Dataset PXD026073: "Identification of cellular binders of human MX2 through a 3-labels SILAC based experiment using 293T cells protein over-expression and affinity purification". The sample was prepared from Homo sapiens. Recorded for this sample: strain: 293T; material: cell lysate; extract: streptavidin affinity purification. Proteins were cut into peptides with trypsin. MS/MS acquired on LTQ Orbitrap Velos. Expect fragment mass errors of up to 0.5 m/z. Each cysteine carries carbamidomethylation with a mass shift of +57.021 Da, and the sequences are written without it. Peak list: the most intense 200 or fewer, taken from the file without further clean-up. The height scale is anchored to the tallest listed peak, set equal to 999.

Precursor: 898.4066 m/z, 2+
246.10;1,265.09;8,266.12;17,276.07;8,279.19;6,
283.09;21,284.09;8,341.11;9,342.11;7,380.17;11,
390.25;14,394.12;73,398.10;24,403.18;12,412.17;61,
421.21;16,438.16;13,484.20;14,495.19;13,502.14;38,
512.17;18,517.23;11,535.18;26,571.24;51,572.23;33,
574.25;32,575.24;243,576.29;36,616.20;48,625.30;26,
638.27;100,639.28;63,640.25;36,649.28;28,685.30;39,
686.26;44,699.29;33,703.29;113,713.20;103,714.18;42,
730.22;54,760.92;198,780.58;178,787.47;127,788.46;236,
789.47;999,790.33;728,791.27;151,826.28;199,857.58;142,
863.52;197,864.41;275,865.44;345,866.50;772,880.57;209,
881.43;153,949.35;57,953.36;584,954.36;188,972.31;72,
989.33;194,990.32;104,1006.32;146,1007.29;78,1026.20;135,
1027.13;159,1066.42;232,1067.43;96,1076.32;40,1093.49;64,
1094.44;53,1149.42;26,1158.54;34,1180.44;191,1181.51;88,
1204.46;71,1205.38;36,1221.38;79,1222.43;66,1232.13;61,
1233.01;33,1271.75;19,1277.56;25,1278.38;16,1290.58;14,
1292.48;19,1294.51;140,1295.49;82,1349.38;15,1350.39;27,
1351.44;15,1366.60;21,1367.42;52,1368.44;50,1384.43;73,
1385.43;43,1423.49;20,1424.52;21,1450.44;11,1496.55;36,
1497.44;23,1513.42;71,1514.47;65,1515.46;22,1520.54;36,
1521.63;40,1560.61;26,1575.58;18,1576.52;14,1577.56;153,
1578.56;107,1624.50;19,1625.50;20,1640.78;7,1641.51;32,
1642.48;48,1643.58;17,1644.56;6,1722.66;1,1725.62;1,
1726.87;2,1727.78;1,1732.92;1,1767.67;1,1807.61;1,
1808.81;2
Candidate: AM(+15.99)GPENNLYSQYEQK(+8.01)
Probability correct: 99%
Modified residues: oxidation on M2 and a heavy SILAC label on K15 | Precursor mass error: +0.7 ppm | Intensity explained: 61% | Bonds covered: 12 of 14 | Protein: Interferon-induced GTP-binding protein Mx2 (MX2, P20592) | Taxon: Homo sapiens | Observed mass: 1794.799 Da | Residues the ladder does not order: A1-M2, P4-E5
Labelled peaks: 283.09 = y2, 394.12 = y3-H2O, 412.17 = y3, 502.14 = b5, 575.24 = y4, 576.29 = y4 isotope, 616.20 = b6, 685.30 = y5-H2O, 686.26 = y5-NH3, 703.29 = y5, 713.20 = b7-NH3, 714.18 = b7-NH3 isotope, 730.22 = b7, 760.92 = y12 2+, 789.47 = y13 2+, 790.33 = y6, 791.27 = y6 isotope, 826.28 = b8-NH3, 953.36 = y7, 954.36 = y7 isotope, 989.33 = b9-NH3, 990.32 = b9-NH3 isotope, 1006.32 = b9, 1007.29 = b9 isotope, 1066.42 = y8, 1067.43 = y8 isotope, 1076.32 = b10-NH3, 1093.49 = b10, 1094.44 = b10 isotope, 1180.44 = y9, 1181.51 = y9 isotope, 1204.46 = b11-NH3, 1205.38 = b11-NH3 isotope, 1221.38 = b11, 1222.43 = b11 isotope, 1277.56 = y10-NH3, 1278.38 = y10-NH3 isotope, 1294.51 = y10, 1295.49 = y10 isotope, 1366.60 = b12-H2O, 1367.42 = b12-NH3, 1368.44 = b12-NH3 isotope, 1384.43 = b12, 1385.43 = b12 isotope, 1496.55 = b13-NH3, 1497.44 = b13-NH3 isotope, 1513.42 = b13, 1514.47 = b13 isotope, 1520.54 = y12, 1521.63 = y12 isotope, 1560.61 = y13-NH3, 1577.56 = y13, 1578.56 = y13 isotope, 1641.51 = b14